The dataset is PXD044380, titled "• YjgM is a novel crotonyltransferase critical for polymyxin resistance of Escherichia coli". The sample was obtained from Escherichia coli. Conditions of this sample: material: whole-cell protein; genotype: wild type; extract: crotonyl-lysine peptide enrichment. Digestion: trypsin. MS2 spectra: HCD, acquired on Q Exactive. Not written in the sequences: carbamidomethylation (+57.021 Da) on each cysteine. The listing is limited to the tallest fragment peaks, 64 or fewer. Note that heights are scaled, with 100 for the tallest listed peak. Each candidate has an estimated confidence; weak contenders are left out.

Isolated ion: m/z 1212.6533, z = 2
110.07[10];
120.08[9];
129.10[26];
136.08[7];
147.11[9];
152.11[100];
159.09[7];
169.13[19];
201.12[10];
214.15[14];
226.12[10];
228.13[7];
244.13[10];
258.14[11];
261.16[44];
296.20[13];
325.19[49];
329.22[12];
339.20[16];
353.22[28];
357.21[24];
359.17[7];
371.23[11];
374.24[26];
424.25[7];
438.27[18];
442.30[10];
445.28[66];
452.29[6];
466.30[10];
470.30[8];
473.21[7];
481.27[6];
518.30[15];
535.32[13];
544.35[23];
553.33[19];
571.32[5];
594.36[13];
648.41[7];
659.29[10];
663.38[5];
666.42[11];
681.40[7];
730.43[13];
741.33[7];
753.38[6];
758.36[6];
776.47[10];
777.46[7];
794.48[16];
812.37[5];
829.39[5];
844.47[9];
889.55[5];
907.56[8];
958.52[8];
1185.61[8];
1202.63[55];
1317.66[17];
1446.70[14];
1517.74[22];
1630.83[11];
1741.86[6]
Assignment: ISLGVK(+68.03)QLAEDPFNNWVALNK (prob. 99%)
Mods: crotonylation on K6; Monoisotopic mass: 2423.2849 Da; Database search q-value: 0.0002; Source protein: Small ribosomal subunit protein bS1 (rpsA, P0AG69); Taxon: Escherichia coli; Observed mass: 2423.292 Da
Matched peaks:
110.07[10] [n/a];
120.08[9] [imm. F];
129.10[26] [y1-H2O];
136.08[7] [n/a];
147.11[9] [y1];
152.11[100] [n/a];
159.09[7] [imm. W];
169.13[19] [n/a];
201.12[10] [b2];
214.15[14] [n/a];
226.12[10] [n/a];
228.13[7] [LN internal];
244.13[10] [y2-NH3];
258.14[11] [SLG internal];
261.16[44] [y2];
296.20[13] [b3-H2O];
325.19[49] [K(+68.03)Q internal];
329.22[12] [n/a];
339.20[16] [n/a];
353.22[28] [b4-H2O];
357.21[24] [y3-NH3];
359.17[7] [PFN internal];
371.23[11] [b4];
374.24[26] [y3];
424.25[7] [n/a];
438.27[18] [K(+68.03)QL internal];
442.30[10] [a5];
445.28[66] [y4];
452.29[6] [b5-H2O];
466.30[10] [LGVK(+68.03) internal];
470.30[8] [b5];
473.21[7] [PFNN internal];
481.27[6] [GVK(+68.03)Q internal];
518.30[15] [n/a];
535.32[13] [n/a];
544.35[23] [y5];
553.33[19] [n/a];
571.32[5] [n/a];
594.36[13] [n/a];
648.41[7] [b6-H2O];
659.29[10] [PFNNW internal];
663.38[5] [n/a];
666.42[11] [b6];
681.40[7] [n/a];
730.43[13] [y6];
741.33[7] [n/a];
753.38[6] [n/a];
758.36[6] [PFNNWV internal];
776.47[10] [b7-H2O];
777.46[7] [n/a];
794.48[16] [b7];
812.37[5] [n/a];
829.39[5] [n/a];
844.47[9] [y7];
889.55[5] [b8-H2O];
907.56[8] [b8];
958.52[8] [y8];
1185.61[8] [y10-NH3];
1202.63[55] [y10];
1317.66[17] [y11];
1446.70[14] [y12];
1517.74[22] [y13];
1630.83[11] [y14];
1741.86[6] [y15-NH3]